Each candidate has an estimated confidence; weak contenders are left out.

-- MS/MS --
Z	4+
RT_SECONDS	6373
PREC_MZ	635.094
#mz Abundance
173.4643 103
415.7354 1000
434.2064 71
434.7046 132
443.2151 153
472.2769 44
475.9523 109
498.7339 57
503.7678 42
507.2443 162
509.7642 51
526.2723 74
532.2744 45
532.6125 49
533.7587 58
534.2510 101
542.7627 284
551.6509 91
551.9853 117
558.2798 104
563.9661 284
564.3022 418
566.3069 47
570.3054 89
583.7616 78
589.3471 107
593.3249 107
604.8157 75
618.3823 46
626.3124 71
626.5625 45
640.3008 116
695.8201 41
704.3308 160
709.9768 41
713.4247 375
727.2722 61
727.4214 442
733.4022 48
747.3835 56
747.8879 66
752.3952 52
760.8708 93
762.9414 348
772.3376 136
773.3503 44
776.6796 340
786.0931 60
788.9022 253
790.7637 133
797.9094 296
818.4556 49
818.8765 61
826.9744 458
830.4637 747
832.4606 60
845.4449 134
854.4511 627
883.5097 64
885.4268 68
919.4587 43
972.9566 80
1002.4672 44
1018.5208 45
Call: GAHSFNSALQAGRPVTLPDITSVAK
Estimated confidence: probable
Monoisotopic mass: 2536.3398 Da; Bond coverage: 8 of 24; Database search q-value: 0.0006; Taxon: Mus musculus; Observed mass: 2536.347 Da; Residues the ladder does not order: G1-A8, G12-V15, P18-D19, I20-K25
Annotated peaks: 415.7354 (y8^2), 434.2064 (b9-H2O^2), 434.7046 (b9-NH3^2), 443.2151 (b9^2), 472.2769 (y9^2), 498.7339 (b10-NH3^2), 507.2443 (b10^2), 532.2744 (b16^3), 532.6125 (b16^3 13C), 533.7587 (b11-H2O^2), 534.2510 (b11-NH3^2), 542.7627 (b11^2), 551.6509 (y16^3), 551.9853 (y16^3 13C), 589.3471 (y17^3), 618.3823 (y6), 727.4214 (y14^2), 747.3835 (b15^2), 747.8879 (b15^2 13C), 762.9414 (y15^2), 772.3376 (b8), 788.9022 (b16-H2O^2), 797.9094 (b16^2), 818.4556 (y16-NH3^2), 826.9744 (y16^2), 830.4637 (y8), 845.4449 (b17-H2O^2), 854.4511 (b17^2), 883.5097 (y17^2), 885.4268 (b9)

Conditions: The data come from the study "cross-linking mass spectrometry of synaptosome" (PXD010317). Sample from Mus musculus. The sample: run type: fraction series; strain: C57BL/6; material: cerebellum; extract: synaptosome fraction; treatment: DSSO cross-linking; fraction: SCX fraction 18. The digesting enzyme was trypsin. Instrument = LTQ Orbitrap Elite; fragmentation = CID.